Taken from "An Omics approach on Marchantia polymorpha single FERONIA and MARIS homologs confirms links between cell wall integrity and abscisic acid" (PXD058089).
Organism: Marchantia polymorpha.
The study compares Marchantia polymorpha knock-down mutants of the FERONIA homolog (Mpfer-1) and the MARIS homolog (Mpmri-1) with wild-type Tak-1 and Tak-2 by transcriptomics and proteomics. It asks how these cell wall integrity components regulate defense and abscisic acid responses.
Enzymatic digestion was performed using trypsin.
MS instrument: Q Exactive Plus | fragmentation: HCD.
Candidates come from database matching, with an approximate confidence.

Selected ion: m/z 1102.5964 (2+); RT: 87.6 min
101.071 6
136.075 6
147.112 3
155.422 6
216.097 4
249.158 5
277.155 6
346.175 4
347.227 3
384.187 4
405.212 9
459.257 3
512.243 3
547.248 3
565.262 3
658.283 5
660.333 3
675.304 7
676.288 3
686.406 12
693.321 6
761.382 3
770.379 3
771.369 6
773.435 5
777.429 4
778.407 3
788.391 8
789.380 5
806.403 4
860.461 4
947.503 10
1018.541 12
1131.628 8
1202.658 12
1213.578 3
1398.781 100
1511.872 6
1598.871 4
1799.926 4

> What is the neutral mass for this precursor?
2203.178 Da, i.e. (m/z − 1.00728) × 2.

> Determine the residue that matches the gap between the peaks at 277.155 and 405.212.
Spacing 128.057 -> glutamine (Q), residue mass 128.059.

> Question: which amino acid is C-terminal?
K (lysine).

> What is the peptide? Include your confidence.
{"YLQSNSIPVALASSSPLESIK": "99%"}

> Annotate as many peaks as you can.
immonium Q 101.07
immonium Y 136.08
y1 147.11
int. QS 216.10
a2 249.16
b2 277.16
y3 347.23
b3 405.21
b6-H2O 675.30
b6-NH3 676.29
y6 686.41
b6 693.32
y7 773.44
a7 778.41
b7-H2O 788.39
b7-NH3 789.38
b7 806.40
y8 860.46
y9 947.50
y10 1018.54
y11 1131.63
y12 1202.66
y14 1398.78
y15 1511.87
y16 1598.87